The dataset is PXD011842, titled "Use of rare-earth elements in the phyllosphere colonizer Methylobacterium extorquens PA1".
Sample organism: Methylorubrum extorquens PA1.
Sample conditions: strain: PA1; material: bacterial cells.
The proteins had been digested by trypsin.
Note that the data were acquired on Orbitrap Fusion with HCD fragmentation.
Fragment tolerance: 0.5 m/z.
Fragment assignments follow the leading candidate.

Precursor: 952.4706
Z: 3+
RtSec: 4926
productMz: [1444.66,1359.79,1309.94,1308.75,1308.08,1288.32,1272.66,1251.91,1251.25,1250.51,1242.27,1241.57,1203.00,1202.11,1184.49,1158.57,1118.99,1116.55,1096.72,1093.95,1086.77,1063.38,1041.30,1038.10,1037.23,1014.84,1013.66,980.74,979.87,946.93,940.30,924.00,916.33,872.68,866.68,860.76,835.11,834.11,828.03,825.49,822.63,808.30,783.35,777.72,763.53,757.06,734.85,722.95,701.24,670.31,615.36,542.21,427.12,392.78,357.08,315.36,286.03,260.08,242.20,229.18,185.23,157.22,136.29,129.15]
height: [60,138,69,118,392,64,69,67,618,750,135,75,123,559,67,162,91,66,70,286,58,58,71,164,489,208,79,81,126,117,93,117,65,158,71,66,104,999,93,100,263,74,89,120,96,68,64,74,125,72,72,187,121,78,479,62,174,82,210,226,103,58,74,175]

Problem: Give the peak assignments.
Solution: y23^3+ 834.11, y23^2+ 1250.51, y19^2+ 1037.23, b4 357.08, y24^2+ 1308.08, y20^2+ 1093.95, b3 242.20, b2 129.15, y13 or b13 1359.79, y18^2+ 979.87, b15^2+ 777.72, precursor-18^3+ 946.93, b16^2+ 828.03, b8 783.35, y2 260.08, y9 1013.66, Y immonium 136.29, b7 670.31, y10-18 1096.72

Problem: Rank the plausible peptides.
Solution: AGIDPSEIDYINAHGTSTPLGDELELK (almost certain, 99%)

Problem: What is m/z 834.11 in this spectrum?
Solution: m/z 834.11 corresponds to y23^3+, i.e. the last 23 residues (PSEIDYINAHGTSTPLGDELELK), charge 3+.

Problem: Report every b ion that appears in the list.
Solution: b2, b3, b4, b7, b8, b15 and b16.